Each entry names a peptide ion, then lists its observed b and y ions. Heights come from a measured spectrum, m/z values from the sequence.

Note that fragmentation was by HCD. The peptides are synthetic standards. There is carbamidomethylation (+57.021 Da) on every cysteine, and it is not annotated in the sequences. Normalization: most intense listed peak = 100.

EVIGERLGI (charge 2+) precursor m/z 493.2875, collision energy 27
132.10	3	y1
189.12	5	y2
229.12	25	b2
302.21	1	y3
322.69	1	y6++
342.20	1	b3
379.23	24	y7++
399.22	1	b4
428.77	1	y8++
458.31	11	y4
587.35	10	y5
644.37	100	y6
684.37	1	b6
757.46	70	y7
797.45	1	b7
854.47	1	b8
856.53	1	y8

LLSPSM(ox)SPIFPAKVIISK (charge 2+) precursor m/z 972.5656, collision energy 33
147.11	35	y1
227.18	32	b2
234.14	68	y2
314.21	29	b3
347.23	50	y3
687.48	32	y6
767.44	40	y14++
815.97	70	y15++
855.57	95	y8
859.48	39	y16++
1002.63	70	y9
1212.77	100	y11
1299.80	71	y12

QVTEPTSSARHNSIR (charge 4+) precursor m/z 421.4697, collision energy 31
175.12	14	y1
228.13	4	b2
288.20	2	y2
313.67	2	y5++
314.17	2	y8+++
329.18	1	b3
343.18	6	y9+++
375.24	2	y3
391.72	2	y6++
409.22	24	y11+++
427.24	10	y7++
452.23	2	y12+++
458.22	6	b4
470.76	35	y8++
489.28	5	y4
514.27	100	y9++
555.28	3	b5
564.80	49	y10++
613.32	42	y11++
626.34	5	y5
677.84	3	y12++

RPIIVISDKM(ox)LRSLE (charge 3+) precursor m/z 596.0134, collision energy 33
148.06	20	y1
240.67	1	b4++
254.16	2	b2
261.14	3	y2
290.20	7	b5++
346.74	4	b6++
348.18	1	y3
367.25	13	b3
382.70	1	y6++
390.26	3	b7++
446.75	24	y7++
480.33	50	b4
504.26	20	y8++
504.28	20	y4
511.82	2	b9++
547.78	13	y9++
579.40	100	b5
585.34	4	b10++
604.32	6	y10++
617.36	34	y5
641.88	1	b11++
653.86	2	y11++
692.48	33	b6
710.40	3	y12++
719.93	2	b12++
763.45	4	b13++
764.40	32	y6
779.51	13	b7
815.47	4	y14++
819.99	6	b14++
892.49	8	y7
894.54	39	b8
1007.52	8	y8
1022.64	8	b9
1094.55	17	y9
1207.64	4	y10
1306.70	1	y11

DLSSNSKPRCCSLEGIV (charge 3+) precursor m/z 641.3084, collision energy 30
118.09	61	y1
229.12	33	b2
231.17	10	y2
316.15	9	b3
604.26	9	b6
696.80	11	b12++
753.35	16	b13++
803.89	7	y14++
817.87	19	b14++
846.38	100	b15++
902.92	14	b16++

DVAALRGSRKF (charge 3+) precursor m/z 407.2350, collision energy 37
166.09	33	y1
215.10	10	b2
286.14	2	b3
294.18	4	y2
375.72	1	y6++
432.26	6	y7++
450.28	2	y3
467.78	32	y8++
503.30	100	y9++
552.84	4	y10++
594.34	14	y5
626.36	2	b6